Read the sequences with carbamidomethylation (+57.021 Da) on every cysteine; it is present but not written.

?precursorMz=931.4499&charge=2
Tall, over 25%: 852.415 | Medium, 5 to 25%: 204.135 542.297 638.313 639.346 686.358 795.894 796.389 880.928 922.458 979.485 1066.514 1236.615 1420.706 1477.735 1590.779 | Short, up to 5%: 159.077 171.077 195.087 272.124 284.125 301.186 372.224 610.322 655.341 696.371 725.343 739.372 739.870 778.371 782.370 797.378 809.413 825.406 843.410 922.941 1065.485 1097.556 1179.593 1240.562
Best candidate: TGP[Oxidation]P[Oxidation]GPSGISGP[Oxidation]P[Oxidation]GPP[Oxidation]GPAGK
Estimated confidence: moderate
Also possible: TGP[Oxidation]P[Oxidation]GPSGISGPP[Oxidation]GP[Oxidation]P[Oxidation]GPAGK (very weak)
The peaks do not settle the modification site.
What each peak is for the first candidate:
- 159.077: b2
- 171.077: GP[Oxidation] internal
- 204.135: y2
- 272.124: b3
- 284.125: GP[Oxidation]P[Oxidation] internal
- 372.224: y4
- 542.297: y6
- 639.346: y7
- 696.371: y8
- 739.372: y17^2
- 739.870: y17^2 13C
- 778.371: b9-18
- 795.894: y18^2
- 796.389: b9
- 809.413: y9
- 843.410: y19-18^2
- 852.415: y19^2
- 880.928: y20^2
- 922.458: y10
- 922.941: precursor-17^2
- 979.485: y11
- 1066.514: y12
- 1179.593: y13
- 1236.615: y14
- 1420.706: y16
- 1477.735: y17
- 1590.779: y18

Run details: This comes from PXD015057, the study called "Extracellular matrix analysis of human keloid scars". The sample is from Homo sapiens. Sample details: material: dermis (de-epithelialized skin); extract: 4 M guanidine hydrochloride (integral ECM fraction). Proteins were cut into peptides with trypsin. Mass spectrometer: Q Exactive.